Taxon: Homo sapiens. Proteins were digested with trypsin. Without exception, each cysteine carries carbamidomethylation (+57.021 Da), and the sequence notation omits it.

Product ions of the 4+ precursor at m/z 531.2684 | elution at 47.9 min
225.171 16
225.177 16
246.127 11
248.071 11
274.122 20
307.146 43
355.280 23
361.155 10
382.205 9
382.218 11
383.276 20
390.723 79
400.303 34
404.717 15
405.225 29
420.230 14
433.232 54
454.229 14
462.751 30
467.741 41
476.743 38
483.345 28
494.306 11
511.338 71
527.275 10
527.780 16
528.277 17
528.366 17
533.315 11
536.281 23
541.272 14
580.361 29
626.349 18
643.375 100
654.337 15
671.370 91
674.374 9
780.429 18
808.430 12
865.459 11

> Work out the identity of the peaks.
307.146 y2+; 420.230 y3+; 533.315 y4+; 383.276 b3+; 511.338 b4+; 671.370 b5+; 808.430 b6+; 404.717 b6++; 865.459 b7+; 433.232 b7++; 476.743 b8++; 494.306 b4-NH3+; 654.337 b5-NH3+; 467.741 b8-H2O++; 541.272 b9-H2O++; 355.280 a3+; 483.345 a4+; 643.375 a5+; 780.429 a6+; 246.127 internal-CL-CO; 248.071 internal-SC; 274.122 internal-CL; 361.155 internal-SCL

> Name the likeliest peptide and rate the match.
{"RIIQCHGSFATASCLICK": "99%"}

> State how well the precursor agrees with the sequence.
Taking 531.2643 as the calculated m/z, the error equals +7.7 ppm.